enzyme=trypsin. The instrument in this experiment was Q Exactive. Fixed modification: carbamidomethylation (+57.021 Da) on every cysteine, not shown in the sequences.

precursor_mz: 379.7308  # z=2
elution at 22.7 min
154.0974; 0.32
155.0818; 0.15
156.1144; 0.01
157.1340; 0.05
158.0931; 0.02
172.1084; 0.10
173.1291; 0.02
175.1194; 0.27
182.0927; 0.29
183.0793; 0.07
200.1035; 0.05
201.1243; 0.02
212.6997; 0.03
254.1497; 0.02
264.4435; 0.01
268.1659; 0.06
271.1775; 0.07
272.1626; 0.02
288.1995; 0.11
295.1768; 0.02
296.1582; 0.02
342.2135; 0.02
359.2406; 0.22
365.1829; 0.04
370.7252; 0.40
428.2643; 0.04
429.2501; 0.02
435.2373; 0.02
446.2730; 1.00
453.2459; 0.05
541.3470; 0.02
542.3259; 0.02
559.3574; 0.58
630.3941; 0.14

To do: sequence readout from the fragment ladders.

The precursor's neutral mass is 757.447 Da, given m/z 379.7308 and charge 2+.

The y ions, taken from the C-terminus, build up from water plus a proton (19.018):
y1 175.1194: +156.1016 = R
y3 359.2406: +184.1212 = possibly A + L/I (order not shown)
y4 446.2730: +87.0324 = S
y5 559.3574: +113.0844 = L/I
y6 630.3941: +71.0367 = A
Gap between the last y ion and the whole peptide (MH+): 128.06 = Q

The steps fix QALS[184.1212 Da]R, where a mass stands for residues that they leave open. I and L are not distinguished.

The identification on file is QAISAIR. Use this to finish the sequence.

Gap 184.1212 -> AI (184.121)
The peptide's calculated mass is 757.445 Da.

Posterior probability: 99%
Annotation: 158.0931 [y(1)-NH3], 172.1084 [a(2)], 173.1291 [internal-IS-CO], 175.1194 [y(1)], 182.0927 [b(2)-H2O], 183.0793 [b(2)-NH3], 200.1035 [b(2)], 201.1243 [internal-IS], 254.1497 [internal-AIS-H2O], 271.1775 [y(2)-NH3], 272.1626 [internal-AIS], 295.1768 [b(3)-H2O], 296.1582 [b(3)-NH3], 342.2135 [y(3)-NH3], 359.2406 [y(3)], 370.7252 [precursor-H2O++], 428.2643 [y(4)-H2O], 429.2501 [y(4)-NH3], 446.2730 [y(4)], 453.2459 [b(5)-H2O], 541.3470 [y(5)-H2O], 542.3259 [y(5)-NH3], 559.3574 [y(5)], 630.3941 [y(6)]